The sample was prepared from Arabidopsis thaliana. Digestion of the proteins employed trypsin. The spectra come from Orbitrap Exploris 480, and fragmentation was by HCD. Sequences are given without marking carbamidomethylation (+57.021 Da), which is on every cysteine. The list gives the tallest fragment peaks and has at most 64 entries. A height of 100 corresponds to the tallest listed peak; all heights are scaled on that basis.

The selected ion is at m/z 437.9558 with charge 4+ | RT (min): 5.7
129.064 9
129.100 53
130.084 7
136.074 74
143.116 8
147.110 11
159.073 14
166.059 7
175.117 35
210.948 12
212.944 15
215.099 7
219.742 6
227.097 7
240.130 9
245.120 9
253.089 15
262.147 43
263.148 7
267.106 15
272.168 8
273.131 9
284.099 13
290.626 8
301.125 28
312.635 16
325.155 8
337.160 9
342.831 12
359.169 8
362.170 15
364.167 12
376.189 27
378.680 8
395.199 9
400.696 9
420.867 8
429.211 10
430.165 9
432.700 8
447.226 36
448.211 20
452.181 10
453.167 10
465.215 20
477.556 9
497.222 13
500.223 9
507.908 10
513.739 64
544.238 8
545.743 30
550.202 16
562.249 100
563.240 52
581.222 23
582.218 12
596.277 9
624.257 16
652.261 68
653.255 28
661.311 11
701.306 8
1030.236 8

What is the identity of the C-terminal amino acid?
Residue: arginine (R).

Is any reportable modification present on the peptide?
Yes, the peptide is modified: oxidation on M11.

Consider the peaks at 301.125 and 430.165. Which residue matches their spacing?
Peak-to-peak difference 129.040; matches glutamate (E), residue mass 129.043.

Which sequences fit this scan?
YHEKTPEQERM[Oxidation]ER - very high, 99%

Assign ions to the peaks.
{"y1": 175.117, "y6++": 432.700, "y7++": 497.222, "y8++": 545.743, "y8+++": 364.167, "y9++": 596.277, "b2": 301.125, "b3": 430.165, "b6++": 378.680, "b9-NH3++": 563.240, "a2": 273.131, "internal HEK": 395.199, "immonium Y": 136.074}

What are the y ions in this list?
y1, y6, y7, y8 and y9.

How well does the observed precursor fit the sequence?
Computed m/z 437.9560, giving -0.4 ppm error.

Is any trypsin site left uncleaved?
The number of missed sites is 2: after K4 and R10.

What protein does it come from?
Eukaryotic translation initiation factor 3 subunit C (TIF3C1, O49160), residues 586 to 598; the same sequence is also encoded elsewhere (other genes: 3).